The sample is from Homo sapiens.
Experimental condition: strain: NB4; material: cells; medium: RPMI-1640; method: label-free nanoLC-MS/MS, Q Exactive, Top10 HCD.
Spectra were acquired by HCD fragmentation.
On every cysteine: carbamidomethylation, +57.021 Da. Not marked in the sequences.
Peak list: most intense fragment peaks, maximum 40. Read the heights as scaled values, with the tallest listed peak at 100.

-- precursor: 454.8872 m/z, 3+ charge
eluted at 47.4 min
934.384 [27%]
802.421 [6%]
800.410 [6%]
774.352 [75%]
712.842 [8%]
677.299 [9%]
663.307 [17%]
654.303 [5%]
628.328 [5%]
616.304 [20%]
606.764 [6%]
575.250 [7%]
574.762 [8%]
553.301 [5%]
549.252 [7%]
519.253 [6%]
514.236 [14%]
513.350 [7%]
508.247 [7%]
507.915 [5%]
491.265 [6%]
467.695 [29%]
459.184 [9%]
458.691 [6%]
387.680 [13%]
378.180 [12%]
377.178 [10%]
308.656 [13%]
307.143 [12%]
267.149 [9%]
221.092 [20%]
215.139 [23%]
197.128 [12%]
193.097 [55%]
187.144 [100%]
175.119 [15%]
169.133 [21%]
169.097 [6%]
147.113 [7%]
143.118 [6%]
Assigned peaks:
y1+	175.119
a2+	187.144
b2-H2O+	197.128
b2+	215.139
y3+	377.178
y6++	387.680
y7-H2O++	458.691
y7-NH3++	459.184
y7++	467.695
y4+	514.236
y9++	574.762
y5+	677.299
y6+	774.352
y7+	934.384
Sequence: TLTLCPYHSDR
Confidence: 99%
Precursor error: -0.0 ppm | Bonds covered: 7 of 10 | Taxon: Homo sapiens | Precursor neutral mass: 1361.640 Da